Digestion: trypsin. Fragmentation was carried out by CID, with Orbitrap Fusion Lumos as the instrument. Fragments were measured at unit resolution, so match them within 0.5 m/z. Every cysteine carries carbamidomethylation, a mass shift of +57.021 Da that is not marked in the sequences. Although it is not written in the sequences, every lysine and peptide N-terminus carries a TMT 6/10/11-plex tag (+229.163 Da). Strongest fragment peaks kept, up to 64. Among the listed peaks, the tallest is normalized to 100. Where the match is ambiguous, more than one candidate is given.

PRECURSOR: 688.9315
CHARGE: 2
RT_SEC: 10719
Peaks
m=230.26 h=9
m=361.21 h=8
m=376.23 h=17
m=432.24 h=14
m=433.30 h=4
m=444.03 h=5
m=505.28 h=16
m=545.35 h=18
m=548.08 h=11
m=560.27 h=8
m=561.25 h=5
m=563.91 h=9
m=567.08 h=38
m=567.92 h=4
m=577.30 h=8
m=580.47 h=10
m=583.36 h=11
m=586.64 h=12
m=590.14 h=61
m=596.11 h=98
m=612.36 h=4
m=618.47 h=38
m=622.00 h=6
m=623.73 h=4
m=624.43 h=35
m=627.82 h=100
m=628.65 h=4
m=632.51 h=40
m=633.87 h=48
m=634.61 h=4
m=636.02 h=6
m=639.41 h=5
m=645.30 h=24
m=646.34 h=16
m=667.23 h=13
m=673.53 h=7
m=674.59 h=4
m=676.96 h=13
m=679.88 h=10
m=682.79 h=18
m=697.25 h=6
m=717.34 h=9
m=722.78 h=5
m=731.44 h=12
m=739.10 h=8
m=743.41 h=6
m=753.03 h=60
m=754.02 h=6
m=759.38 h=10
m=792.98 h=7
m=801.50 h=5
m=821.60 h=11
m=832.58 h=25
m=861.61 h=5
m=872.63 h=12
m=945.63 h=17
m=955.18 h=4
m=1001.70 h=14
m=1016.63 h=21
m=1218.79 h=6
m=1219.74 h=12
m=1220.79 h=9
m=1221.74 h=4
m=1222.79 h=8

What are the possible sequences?
MAITLLEK (0.99)

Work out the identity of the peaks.
618.47 = y3, 832.58 = y5, 1016.63 = y7, 545.35 = b3, 376.23 = y1, 945.63 = y6, 505.28 = y2, 1001.70 = b7, 432.24 = b2, 872.63 = b6, 731.44 = y4, 679.88 = prec-H2O^2, 759.38 = b5, 361.21 = b1, 433.30 = b2 isotope

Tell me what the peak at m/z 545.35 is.
Identity of m/z 545.35: b3 - the first 3 residues (MAI), charge 1+.

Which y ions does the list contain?
y1, y2, y3, y4, y5, y6 and y7.